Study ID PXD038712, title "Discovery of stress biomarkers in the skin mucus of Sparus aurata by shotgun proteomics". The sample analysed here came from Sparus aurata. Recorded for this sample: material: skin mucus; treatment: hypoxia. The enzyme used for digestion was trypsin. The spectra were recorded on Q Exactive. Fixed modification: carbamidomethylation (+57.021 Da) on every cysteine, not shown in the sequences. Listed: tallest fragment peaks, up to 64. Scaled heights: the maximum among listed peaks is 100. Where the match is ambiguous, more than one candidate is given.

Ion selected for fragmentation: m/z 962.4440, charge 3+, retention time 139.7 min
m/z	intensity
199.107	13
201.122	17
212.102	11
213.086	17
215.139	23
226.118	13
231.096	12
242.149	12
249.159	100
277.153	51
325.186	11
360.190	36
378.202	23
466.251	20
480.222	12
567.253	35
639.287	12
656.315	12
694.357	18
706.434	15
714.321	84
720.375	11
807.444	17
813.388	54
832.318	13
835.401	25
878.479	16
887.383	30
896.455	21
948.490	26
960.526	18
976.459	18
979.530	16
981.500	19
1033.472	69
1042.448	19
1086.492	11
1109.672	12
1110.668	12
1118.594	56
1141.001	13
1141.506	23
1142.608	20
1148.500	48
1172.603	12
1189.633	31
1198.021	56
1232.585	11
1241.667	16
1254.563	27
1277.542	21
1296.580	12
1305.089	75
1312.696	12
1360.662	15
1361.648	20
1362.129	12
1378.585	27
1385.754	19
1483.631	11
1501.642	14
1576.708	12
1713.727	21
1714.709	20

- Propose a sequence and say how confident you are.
  YLTLNAQRPDGMFTEDGYVFSSSMR 0.99

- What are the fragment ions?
  y4 480.22; y5 +S 567.25; y6 +F 714.32; y7 +V 813.39; y8 +Y 976.46; y9 +G 1033.47; y10 +D 1148.50; y11 +E 1277.54; y12 +T 1378.59; y15 +GMF 1713.73; y20++ 1141.00; y21++ +N 1198.02; y22++ +L 1254.56; y23++ +T 1305.09; b2 +YL 277.15; b3 +T 378.20; b8 960.53; b10 +PD 1172.60; b12 +GM 1360.66; y23-NH3++ 1296.58; b3-H2O 360.19; a2 249.16; int. PD 213.09; int. LT 215.14; int. TE 231.10; y20++ 13C 1141.51

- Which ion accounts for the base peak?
  The peak at m/z 249.159 belongs to a2, i.e. the first 2 residues (YL), charge 1+, minus CO.